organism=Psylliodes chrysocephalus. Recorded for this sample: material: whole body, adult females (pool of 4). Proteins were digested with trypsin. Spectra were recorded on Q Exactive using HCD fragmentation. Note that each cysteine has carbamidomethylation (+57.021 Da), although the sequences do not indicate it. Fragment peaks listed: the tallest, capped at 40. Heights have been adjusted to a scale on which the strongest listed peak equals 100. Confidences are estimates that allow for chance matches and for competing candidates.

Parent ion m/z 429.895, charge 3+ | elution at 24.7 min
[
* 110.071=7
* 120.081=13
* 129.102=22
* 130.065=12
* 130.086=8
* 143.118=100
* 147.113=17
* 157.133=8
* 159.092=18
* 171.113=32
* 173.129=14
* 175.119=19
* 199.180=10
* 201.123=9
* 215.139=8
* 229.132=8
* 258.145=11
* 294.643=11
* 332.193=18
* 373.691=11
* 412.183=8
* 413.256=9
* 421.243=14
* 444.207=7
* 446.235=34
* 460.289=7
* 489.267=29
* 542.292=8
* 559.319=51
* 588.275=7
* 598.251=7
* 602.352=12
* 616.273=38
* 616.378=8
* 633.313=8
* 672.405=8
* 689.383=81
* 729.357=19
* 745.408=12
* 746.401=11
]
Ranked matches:
- KGDEWILNGQK: secure
Mods: none
Backbone bonds with an ion: 5 of 10
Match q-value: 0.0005
Source protein: Medium-chain specific acyl-CoA dehydrogenase, mitochondrial (PSYICH_LOCUS7886, A0A9P0G9H5)
Protein's organism: Psylliodes chrysocephalus
Observed mass: 1286.663 Da
Stretches of unproven order: K1-W5, G9-Q10
Ion assignments: [(559.319, "y5+"), (616.273, "b5+"), (446.235, "y4+"), (129.102, "y1-H2O+"), (729.357, "b6+"), (159.092, "immonium W"), (332.193, "y3+"), (147.113, "y1+"), (258.145, "y2-NH3+"), (413.256, "internal-WIL"), (412.183, "b4-H2O+"), (130.086, "y1-NH3+"), (542.292, "y5-NH3+"), (672.405, "y6+"), (588.275, "a5+")]